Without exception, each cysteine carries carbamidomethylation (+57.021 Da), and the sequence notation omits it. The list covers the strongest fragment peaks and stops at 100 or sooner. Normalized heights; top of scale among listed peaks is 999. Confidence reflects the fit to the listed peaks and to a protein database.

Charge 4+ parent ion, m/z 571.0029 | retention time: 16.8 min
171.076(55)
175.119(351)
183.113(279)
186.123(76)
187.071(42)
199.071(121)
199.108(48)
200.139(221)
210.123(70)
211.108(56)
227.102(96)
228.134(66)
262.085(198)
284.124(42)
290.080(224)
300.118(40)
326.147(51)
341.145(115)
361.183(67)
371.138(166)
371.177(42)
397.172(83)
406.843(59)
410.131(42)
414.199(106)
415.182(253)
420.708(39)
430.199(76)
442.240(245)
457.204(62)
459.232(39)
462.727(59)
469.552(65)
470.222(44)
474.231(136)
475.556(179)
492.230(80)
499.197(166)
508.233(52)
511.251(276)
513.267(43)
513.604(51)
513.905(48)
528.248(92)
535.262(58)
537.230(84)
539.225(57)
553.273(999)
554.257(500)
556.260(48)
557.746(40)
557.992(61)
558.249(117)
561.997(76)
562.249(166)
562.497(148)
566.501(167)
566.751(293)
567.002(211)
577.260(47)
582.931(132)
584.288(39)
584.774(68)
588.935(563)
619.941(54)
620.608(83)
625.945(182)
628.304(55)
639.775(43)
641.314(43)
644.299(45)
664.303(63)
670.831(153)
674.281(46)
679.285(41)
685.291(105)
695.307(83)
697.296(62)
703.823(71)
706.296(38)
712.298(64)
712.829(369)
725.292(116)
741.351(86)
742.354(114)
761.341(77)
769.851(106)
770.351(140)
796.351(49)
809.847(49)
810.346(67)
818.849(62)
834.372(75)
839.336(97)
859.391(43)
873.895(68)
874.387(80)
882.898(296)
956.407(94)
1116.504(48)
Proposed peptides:
* QVCEPENPCKDKTHNCHK (99%)
PTMs: only the fixed ones | Precursor mass error: -0.4 ppm | Backbone bonds with an ion: 12 of 17 | Species: Homo sapiens | Measured neutral mass: 2279.982 Da
Ions assigned:
y4	558.249
y5	695.307
y6	796.351
y7(2+)	462.727
y9(2+)	584.288
y10(2+)	664.303
y11(2+)	712.829
y11(3+)	475.556
y12(2+)	769.851
y13(2+)	834.372
y14(2+)	882.898
y14(3+)	588.935
y16(3+)	685.291
b2	228.134
b11(2+)	679.285
b17(3+)	712.298
y11-H2O(2+)	703.823
y12-NH3(2+)	761.341
y14-H2O(2+)	873.895
y14-NH3(2+)	874.387
b2-H2O	210.123
b2-NH3	211.108
b3-NH3	371.138
b4-H2O	499.197
b6-H2O	725.292
b7-H2O	839.336
a2	200.139
p-H2O(4+)	566.501
p-NH3(4+)	566.751
int. PEN	341.145
p-NH3(4+)+i	567.002
y12(2+)+i	770.351

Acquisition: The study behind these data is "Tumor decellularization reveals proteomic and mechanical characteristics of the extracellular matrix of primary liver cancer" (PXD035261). Species of origin: Homo sapiens. The digestion used trypsin. The peptide ions were fragmented by HCD; the mass spectrometer was Orbitrap Fusion Lumos.